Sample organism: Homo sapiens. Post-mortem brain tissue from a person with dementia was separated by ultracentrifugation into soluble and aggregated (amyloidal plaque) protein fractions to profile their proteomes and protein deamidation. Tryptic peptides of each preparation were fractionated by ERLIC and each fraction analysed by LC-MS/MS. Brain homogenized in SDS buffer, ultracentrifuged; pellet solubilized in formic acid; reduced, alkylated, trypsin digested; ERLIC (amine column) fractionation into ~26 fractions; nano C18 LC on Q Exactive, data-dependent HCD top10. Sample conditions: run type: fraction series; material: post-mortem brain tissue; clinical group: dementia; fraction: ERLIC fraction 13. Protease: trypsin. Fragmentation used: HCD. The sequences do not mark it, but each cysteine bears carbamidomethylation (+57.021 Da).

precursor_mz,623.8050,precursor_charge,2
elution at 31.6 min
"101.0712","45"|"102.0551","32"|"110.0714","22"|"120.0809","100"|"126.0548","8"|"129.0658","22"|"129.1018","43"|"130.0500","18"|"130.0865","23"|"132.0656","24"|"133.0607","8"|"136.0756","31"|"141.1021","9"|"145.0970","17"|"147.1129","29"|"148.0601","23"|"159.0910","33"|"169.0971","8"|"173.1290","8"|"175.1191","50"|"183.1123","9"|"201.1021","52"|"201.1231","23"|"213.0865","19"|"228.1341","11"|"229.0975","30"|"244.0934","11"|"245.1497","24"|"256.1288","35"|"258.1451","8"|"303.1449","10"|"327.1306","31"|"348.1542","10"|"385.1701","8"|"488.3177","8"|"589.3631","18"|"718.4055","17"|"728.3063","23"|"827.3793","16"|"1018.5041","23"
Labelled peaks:
| m/z | ion |
|---|---|
| 101.0712 | imm(Q) |
| 102.0551 | imm(E) |
| 159.0910 | imm(W) |
| 175.1191 | y_1+ |
| 201.1021 | a_1+ |
| 229.0975 | b_1+ |
| 488.3177 | y_4+ |
| 589.3631 | y_5+ |
| 718.4055 | y_6+ |
| 1018.5041 | y_9+ |
Proposed sequence: [Acetyl]-WDGQETTLVR, confident, 99%
PTMs: acetylation on the N-terminus
Formula: C54H83N15O19
Calculated monoisotopic mass: 1245.5990 Da
Precursor mass error: -2.8 ppm
Explained intensity: 33%
Source protein: Fatty acid-binding protein, heart (FABP3, P05413)
Location: 98-107
Organism: Homo sapiens
Observed mass: 1245.595 Da
Order taken from the database: D2-Q4, T7-V9